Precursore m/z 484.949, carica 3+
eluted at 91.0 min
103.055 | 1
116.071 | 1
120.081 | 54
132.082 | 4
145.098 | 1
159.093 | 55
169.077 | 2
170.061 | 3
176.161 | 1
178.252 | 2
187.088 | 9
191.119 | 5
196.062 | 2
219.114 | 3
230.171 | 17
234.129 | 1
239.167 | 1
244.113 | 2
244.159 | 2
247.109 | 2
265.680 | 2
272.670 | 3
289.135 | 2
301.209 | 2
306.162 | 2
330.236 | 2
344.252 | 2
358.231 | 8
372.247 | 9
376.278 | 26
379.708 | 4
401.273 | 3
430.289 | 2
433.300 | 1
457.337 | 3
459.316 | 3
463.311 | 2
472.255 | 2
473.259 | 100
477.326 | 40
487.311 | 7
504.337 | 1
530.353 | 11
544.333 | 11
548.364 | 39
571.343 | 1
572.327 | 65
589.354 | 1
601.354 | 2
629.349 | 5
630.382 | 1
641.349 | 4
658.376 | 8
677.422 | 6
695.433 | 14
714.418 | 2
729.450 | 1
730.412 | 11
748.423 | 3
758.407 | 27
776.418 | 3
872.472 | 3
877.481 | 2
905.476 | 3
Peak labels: 376.278 is y1, 477.326 is y2, 239.167 is y2++, 548.364 is y3, 695.433 is y4, 358.231 is b1, 473.259 is b2, 572.327 is b3, 758.407 is b4, 905.476 is b5, 459.316 is y2-H2O, 530.353 is y3-H2O, 265.680 is y3-H2O++, 677.422 is y4-H2O, 330.236 is a1, 544.333 is a3, 730.412 is a4, 877.481 is a5, 191.119 is internal FA-CO, 219.114 is internal FA, 120.081 is imm(F), 159.093 is imm(W), 230.171 is whole tag
Top candidate: (+229.16)-QDVWFATK(+229.16) (prob. 0.99)
Formula: C63[13C]8H107N13[15N]2O17
Theoretical neutral mass: 1451.8178 Da
Matched intensity: 82%
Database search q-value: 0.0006
Protein: Isocitrate dehydrogenase [NADP] (Dhaf_1523, B8FP50)
Protein positions: 203-210
Residues whose order the peaks leave open: none

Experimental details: Origin (species): Desulfitobacterium hafniense DCB-2. Experimental condition: strain: DCB-2; material: cells; extract: OFF-Gel peptide fraction; fraction: 06. Digested with trypsin. Instrument: Orbitrap Fusion Lumos (fragmentation by HCD).